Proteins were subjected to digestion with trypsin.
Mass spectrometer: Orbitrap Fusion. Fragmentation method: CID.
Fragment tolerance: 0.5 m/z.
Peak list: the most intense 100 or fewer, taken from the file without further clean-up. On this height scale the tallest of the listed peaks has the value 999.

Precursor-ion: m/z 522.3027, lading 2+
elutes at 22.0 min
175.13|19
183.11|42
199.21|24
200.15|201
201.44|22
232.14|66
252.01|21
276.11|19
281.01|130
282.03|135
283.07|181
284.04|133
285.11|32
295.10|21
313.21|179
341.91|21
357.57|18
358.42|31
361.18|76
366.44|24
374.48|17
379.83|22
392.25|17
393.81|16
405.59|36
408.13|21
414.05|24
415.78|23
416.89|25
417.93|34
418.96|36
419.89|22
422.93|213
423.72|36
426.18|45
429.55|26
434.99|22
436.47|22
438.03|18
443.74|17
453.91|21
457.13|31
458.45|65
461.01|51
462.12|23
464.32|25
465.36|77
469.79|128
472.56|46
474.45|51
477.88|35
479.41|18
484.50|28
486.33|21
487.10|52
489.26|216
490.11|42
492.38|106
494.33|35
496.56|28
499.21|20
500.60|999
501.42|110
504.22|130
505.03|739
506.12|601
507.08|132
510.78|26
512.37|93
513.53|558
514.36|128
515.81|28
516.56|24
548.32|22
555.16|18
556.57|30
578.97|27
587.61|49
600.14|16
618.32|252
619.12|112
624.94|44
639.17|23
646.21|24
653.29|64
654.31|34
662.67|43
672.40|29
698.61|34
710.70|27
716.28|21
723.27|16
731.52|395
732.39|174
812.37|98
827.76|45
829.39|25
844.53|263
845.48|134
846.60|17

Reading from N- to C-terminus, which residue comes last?
Residue: arginine (R).

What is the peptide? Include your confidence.
AQILEKEGR [99%]

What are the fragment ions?
175.13 = y1 | 183.11 = b2-17 | 200.15 = b2 | 232.14 = y2 | 295.10 = b3-18 | 313.21 = b3 | 361.18 = y3 | 422.93 = y7(2+) | 489.26 = y4 | 490.11 = y4+i | 513.53 = precursor-18(2+) | 618.32 = y5 | 619.12 = y5+i | 731.52 = y6 | 732.39 = y6+i | 812.37 = b7 | 844.53 = y7 | 845.48 = y7+i

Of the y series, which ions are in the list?
y1, y2, y3, y4, y5, y6 and y7.